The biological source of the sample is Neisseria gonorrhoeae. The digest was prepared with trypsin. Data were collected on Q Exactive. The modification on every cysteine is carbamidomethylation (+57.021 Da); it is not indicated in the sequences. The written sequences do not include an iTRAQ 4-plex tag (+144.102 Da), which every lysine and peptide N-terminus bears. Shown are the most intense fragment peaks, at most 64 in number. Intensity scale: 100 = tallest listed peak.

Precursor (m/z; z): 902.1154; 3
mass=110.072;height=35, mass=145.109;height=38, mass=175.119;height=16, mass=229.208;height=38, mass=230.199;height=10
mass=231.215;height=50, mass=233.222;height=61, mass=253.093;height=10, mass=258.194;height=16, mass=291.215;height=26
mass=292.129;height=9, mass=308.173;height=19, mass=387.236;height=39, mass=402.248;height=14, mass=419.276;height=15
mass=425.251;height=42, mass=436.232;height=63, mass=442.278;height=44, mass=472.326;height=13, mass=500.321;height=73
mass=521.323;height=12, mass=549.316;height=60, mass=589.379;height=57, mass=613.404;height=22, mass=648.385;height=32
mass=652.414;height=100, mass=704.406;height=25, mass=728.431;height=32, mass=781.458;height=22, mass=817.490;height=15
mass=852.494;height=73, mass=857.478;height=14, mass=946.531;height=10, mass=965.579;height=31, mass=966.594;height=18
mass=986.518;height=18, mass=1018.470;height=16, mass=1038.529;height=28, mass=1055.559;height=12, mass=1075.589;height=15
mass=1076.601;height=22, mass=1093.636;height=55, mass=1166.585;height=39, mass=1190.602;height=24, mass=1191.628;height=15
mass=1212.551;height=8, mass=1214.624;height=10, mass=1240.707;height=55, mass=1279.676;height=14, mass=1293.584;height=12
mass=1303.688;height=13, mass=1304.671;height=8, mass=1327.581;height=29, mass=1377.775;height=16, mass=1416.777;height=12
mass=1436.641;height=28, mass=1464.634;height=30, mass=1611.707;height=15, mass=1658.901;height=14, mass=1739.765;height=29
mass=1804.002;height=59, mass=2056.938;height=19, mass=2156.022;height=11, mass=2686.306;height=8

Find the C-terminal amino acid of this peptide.
That is arginine (R).

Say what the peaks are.
175.119: y1, 442.278: y4, 652.414: y6, 781.458: y7, 852.494: y8, 965.579: y9, 1093.636: y10, 1240.707: y11, 1377.775: y12, 2156.022: y19, 308.173: b1, 436.232: b2, 549.316: b3, 648.385: b4, 1212.551: b9, 1327.581: b10, 1464.634: b11, 1611.707: b12, 1739.765: b13, 425.251: y4-NH3, 1076.601: y10-NH3, 521.323: a3, 1436.641: a11, 253.093: int. DH, 110.072: imm(H), 145.109: intact tag

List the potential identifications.
YQIVGCTMDDHFQIAEPIPGIR
Match confidence: almost certain
Probably co-isolated: LELIDEEIDGLQK/2 at m/z 902.00, with 291.215: y1, 387.236: b2, 419.276: y2, 500.321: b3, 589.379: y4, 613.404: b4, 704.406: y5, 728.431: b5, 817.490: y6, 857.478: b6, 946.531: y7, 986.518: b7, 1190.602: y9, 1214.624: b9, 1303.688: y10, 1416.777: y11